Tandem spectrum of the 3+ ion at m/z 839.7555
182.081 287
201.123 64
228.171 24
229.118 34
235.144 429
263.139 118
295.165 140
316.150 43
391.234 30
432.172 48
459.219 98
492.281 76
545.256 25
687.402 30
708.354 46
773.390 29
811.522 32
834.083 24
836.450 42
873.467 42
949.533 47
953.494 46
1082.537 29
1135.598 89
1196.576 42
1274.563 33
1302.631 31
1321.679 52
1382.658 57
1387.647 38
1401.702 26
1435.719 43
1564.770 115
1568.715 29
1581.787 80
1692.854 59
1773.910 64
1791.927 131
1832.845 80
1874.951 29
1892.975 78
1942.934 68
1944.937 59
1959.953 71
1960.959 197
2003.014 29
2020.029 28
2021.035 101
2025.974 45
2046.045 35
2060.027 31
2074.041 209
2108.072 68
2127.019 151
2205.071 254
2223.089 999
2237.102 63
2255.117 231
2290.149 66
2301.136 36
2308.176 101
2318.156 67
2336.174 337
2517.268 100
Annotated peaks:
182.081 → y1
295.165 → y2
953.494 → y8
1082.537 → y9
1196.576 → y10
1382.658 → y11
1568.715 → y13
2025.974 → y17
2127.019 → y18
2255.117 → y19
263.139 → b2
391.234 → b3
492.281 → b4
708.354 → b6
836.450 → b7
949.533 → b8
1135.598 → b10
1321.679 → b11
1435.719 → b12
1564.770 → b13
1692.854 → b14
1791.927 → b15
1892.975 → b16
2021.035 → b17
2108.072 → b18
2223.089 → b19
2336.174 → b20
2237.102 → y19-H2O
1773.910 → b15-H2O
1874.951 → b16-H2O
2003.014 → b17-H2O
2205.071 → b19-H2O
2318.156 → b20-H2O
235.144 → a2
2308.176 → a20
834.083 → p-NH3³⁺
201.123 → int(VT)
228.171 → int(VK)
229.118 → int(DL)
316.150 → int(SDL)
432.172 → int(TQSD)
Assignment: YVKTSEKLGEWNEKVTQSDLY
Confidence: almost certain, 99%
Chemical formula: C113H173N27O38
Error: +0.5 ppm
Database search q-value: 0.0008
From protein: Tumor protein D54 (TPD52L2, O43399)
Protein's organism: Homo sapiens
Precursor neutral mass: 2516.245 Da
Residues the ladder does not order: Y1-V2, S5-E6, G9-E10

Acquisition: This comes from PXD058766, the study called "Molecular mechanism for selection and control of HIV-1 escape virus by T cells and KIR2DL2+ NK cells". The study covers Homo sapiens and Human immunodeficiency virus 1. Conditions of this sample: strain: CD4.221-C*12:02; material: B lymphoblastoid cells; treatment: HIV-1 NL4-3 PolV472A infection; genotype: virus Pol V472A mutant; time: 3 days post infection; extract: HLA class I peptides (W6/32 immunoprecipitation); fraction: odd fraction pool. The peptides were not produced by a protease digestion step. Which instrument? Q Exactive HF.